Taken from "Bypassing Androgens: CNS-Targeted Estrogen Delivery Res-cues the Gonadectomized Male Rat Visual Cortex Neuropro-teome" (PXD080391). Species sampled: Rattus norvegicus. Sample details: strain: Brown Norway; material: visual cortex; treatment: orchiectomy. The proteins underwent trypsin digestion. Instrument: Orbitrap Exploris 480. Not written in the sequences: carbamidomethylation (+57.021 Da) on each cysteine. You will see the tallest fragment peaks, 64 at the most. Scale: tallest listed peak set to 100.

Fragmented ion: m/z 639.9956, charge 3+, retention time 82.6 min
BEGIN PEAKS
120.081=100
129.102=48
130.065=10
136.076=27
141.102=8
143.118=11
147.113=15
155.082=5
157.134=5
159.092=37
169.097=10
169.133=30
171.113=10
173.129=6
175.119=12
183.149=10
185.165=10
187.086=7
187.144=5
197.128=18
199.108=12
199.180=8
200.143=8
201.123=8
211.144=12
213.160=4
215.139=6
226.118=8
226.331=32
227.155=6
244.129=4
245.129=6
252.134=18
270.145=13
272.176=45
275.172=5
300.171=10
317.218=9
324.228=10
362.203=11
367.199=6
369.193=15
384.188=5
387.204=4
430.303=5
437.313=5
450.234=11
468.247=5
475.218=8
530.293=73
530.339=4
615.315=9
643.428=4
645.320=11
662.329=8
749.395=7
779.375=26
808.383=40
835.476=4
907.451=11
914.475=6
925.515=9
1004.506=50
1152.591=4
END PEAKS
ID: WLPTPATFPVYDPASGAK [0.99]
Mods: none
Molecular formula: C92H132N20O25
Calculated mass: 1916.9672 Da
Matched intensity: 73%
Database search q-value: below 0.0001
From protein: Succinate-semialdehyde dehydrogenase, mitochondrial (Aldh5a1, P51650)
Species: Rattus norvegicus
Measured neutral mass: 1916.965 Da
Residues whose order the peaks leave open: W1-L2, P3-P5, A6-F8, P13-A14, G16-A17
Ions assigned: immonium F at 120.081, y1-H2O at 129.102, immonium Y at 136.076, internal PA-CO at 141.102, y1 at 147.113, immonium W at 159.092, internal PA at 169.097, internal PV-CO at 169.133, internal PT-CO at 171.113, internal LP-CO at 183.149, internal PV at 197.128, internal PT at 199.108, y2-NH3 at 201.123, internal LP at 211.144, internal FP at 245.129, internal TPA-H2O at 252.134, internal TPA at 270.145, a2 at 272.176, y3 at 275.172, b2 at 300.171, y4 at 362.203, internal PTPA at 367.199, internal PASGA at 384.188, internal PTPAT at 468.247, internal PVYD at 475.218, y6 at 530.293, internal PTPATF at 615.315, y7 at 645.320, y13^2 at 662.329, b7-H2O at 749.395, y8 at 808.383, y9 at 907.451, b8 at 914.475, y10 at 1004.506